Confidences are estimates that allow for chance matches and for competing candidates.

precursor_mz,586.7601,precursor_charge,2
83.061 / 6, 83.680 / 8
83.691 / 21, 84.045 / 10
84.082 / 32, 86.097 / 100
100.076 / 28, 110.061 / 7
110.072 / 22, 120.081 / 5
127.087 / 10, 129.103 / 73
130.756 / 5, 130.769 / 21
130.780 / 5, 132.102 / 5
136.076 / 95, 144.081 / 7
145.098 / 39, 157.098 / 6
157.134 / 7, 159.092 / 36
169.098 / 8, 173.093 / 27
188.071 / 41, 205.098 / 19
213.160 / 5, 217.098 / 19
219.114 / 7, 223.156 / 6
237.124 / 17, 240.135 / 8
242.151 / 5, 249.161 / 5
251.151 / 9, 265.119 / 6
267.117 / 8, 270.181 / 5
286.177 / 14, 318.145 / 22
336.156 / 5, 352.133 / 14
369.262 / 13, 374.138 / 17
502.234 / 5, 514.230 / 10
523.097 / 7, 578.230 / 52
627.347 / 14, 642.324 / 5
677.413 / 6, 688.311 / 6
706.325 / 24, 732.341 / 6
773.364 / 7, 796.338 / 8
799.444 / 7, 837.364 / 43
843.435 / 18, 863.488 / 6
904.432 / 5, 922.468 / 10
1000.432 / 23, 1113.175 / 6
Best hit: ATYMKPEM(ox)W
Confidence in the match: high, 99%
Modifications: oxidation on M8
Mass error: +1.2 ppm
Explained intensity: 45%
Bonds covered: 6 of 8
Precursor neutral mass: 1171.506 Da
Stretches of unproven order: A1-T2, P6-E7
Labelled peaks: y1 (205.098); y2 (352.133); y4 (578.230); y5 (706.325); y6 (837.364); y7 (1000.432); b2 (173.093); b3 (336.156); y4-CH4SO (514.230); y5-CH4SO (642.324); y5-H2O (688.311); y6-CH4SO (773.364); b3-H2O (318.145); b8-CH4SO (904.432); a2 (145.098); int(PEM(ox)) (374.138); int(KPEM(ox)) (502.234); immonium E-H2O (84.045); immonium K-NH3 (84.082); immonium Y (136.076); immonium W (159.092)

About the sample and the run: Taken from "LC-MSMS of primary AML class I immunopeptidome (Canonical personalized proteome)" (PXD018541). The analysed material came from Homo sapiens. Sample conditions: material: leukemic blasts; clinical group: acute myeloid leukemia; extract: MHC class I peptides. Take into account that no protease digestion was applied to these peptides. The spectra were recorded on Q Exactive HF.